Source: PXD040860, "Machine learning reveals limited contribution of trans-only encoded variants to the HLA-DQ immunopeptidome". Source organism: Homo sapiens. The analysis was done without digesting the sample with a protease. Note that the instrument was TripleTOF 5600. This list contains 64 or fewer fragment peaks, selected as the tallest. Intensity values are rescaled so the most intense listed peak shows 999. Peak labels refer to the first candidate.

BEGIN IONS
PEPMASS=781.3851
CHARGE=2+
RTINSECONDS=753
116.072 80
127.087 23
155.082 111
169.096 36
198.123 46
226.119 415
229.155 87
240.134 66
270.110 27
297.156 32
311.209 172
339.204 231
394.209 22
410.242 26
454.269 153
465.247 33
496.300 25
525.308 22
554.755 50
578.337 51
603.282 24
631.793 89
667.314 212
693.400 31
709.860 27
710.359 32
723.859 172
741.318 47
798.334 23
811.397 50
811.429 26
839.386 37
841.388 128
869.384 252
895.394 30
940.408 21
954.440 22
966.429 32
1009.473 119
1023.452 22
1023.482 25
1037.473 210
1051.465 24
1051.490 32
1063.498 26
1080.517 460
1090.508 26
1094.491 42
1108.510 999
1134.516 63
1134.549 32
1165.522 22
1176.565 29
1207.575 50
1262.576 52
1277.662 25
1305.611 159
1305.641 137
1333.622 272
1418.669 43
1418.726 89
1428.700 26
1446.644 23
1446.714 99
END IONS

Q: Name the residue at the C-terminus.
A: That is proline (P).

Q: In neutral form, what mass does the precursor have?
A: 1560.756 Da, the result of (m/z minus 1.00728) times 2.

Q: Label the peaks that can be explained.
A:
y1 +P: 116.072
y2 +L: 229.155
y5 +PGA: 454.269
y6 +A: 525.308
y8 +PA: 693.400
b2 +GP: 155.082
b3 +D: 270.110
b7: 741.318
b8 +G: 798.334
b9 +A: 869.384
b10 +P: 966.429
b11 +A: 1037.473
b12 +A: 1108.510
b12 2+: 554.755
b13 2+ +P: 603.282
b14 +G: 1262.576
b14 2+: 631.793
b15 +A: 1333.622
b15 2+: 667.314
b16 +L: 1446.714
b16 2+: 723.859
y4-H2O: 339.204
b12-H2O: 1090.508
b16-H2O: 1428.700
a2: 127.087
a9: 841.388
a11: 1009.473
a12: 1080.517
int(GAP): 226.119
int(APA): 240.134
int(GAPA): 297.156
int(PAAPG): 394.209
int(PAAPGA): 465.247

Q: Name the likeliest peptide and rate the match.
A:
1. GPDEADRGAPAAPGALP	99%

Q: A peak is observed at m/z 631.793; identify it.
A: Peak at m/z 631.793, assigned b14 2+: the first 14 residues (GPDEADRGAPAAPG), charge 2+.

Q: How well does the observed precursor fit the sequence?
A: Taking 781.3839 as the calculated m/z, the error equals +1.5 ppm.

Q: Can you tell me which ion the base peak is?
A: m/z 1108.510 is identified as b12, representing the first 12 residues (GPDEADRGAPAA), charge 1+.